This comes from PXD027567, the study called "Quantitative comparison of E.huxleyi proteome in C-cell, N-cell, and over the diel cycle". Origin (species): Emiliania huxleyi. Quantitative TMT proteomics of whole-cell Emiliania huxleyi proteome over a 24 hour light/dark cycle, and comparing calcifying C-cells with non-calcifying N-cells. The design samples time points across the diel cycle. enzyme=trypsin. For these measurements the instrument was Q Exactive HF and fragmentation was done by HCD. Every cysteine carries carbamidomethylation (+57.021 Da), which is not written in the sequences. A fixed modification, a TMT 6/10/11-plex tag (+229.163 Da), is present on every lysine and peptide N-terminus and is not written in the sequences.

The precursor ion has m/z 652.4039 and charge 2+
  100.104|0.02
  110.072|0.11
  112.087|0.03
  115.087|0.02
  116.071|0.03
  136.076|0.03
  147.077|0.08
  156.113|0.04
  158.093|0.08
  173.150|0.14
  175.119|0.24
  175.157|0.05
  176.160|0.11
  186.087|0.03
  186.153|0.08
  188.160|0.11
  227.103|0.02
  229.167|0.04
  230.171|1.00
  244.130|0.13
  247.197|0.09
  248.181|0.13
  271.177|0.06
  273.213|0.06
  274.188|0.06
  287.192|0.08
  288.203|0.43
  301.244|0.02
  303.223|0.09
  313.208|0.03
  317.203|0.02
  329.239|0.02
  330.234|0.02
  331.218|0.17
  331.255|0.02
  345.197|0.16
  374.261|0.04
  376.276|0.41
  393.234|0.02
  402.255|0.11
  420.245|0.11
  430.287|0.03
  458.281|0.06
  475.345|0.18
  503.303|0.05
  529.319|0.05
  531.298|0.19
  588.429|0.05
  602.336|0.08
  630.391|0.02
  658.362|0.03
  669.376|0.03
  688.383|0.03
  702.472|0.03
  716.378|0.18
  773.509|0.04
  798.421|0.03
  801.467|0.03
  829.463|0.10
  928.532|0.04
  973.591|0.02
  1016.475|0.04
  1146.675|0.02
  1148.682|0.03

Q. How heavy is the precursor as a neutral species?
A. It is 1302.793 Da, since (m/z − 1.00728) × 2 gives that value.

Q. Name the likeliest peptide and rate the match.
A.
* TAEANIVK: secure

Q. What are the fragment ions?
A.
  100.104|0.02 [?]
  110.072|0.11 [?]
  112.087|0.03 [?]
  115.087|0.02 [?]
  116.071|0.03 [?]
  136.076|0.03 [?]
  147.077|0.08 [?]
  156.113|0.04 [?]
  158.093|0.08 [?]
  173.150|0.14 [?]
  175.119|0.24 [?]
  175.157|0.05 [?]
  176.160|0.11 [?]
  186.087|0.03 [?]
  186.153|0.08 [?]
  188.160|0.11 [?]
  227.103|0.02 [?]
  229.167|0.04 [?]
  230.171|1.00 [whole tag]
  244.130|0.13 [?]
  247.197|0.09 [?]
  248.181|0.13 [?]
  271.177|0.06 [?]
  273.213|0.06 [?]
  274.188|0.06 [?]
  287.192|0.08 [?]
  288.203|0.43 [?]
  301.244|0.02 [?]
  303.223|0.09 [a1]
  313.208|0.03 [?]
  317.203|0.02 [?]
  329.239|0.02 [?]
  330.234|0.02 [?]
  331.218|0.17 [b1]
  331.255|0.02 [?]
  345.197|0.16 [?]
  374.261|0.04 [a2]
  376.276|0.41 [y1]
  393.234|0.02 [?]
  402.255|0.11 [b2]
  420.245|0.11 [?]
  430.287|0.03 [?]
  458.281|0.06 [?]
  475.345|0.18 [y2]
  503.303|0.05 [a3]
  529.319|0.05 [?]
  531.298|0.19 [b3]
  588.429|0.05 [y3]
  602.336|0.08 [b4]
  630.391|0.02 [?]
  658.362|0.03 [?]
  669.376|0.03 [?]
  688.383|0.03 [a5]
  702.472|0.03 [y4]
  716.378|0.18 [b5]
  773.509|0.04 [y5]
  798.421|0.03 [?]
  801.467|0.03 [a6]
  829.463|0.10 [b6]
  928.532|0.04 [b7]
  973.591|0.02 [y7]
  1016.475|0.04 [?]
  1146.675|0.02 [?]
  1148.682|0.03 [?]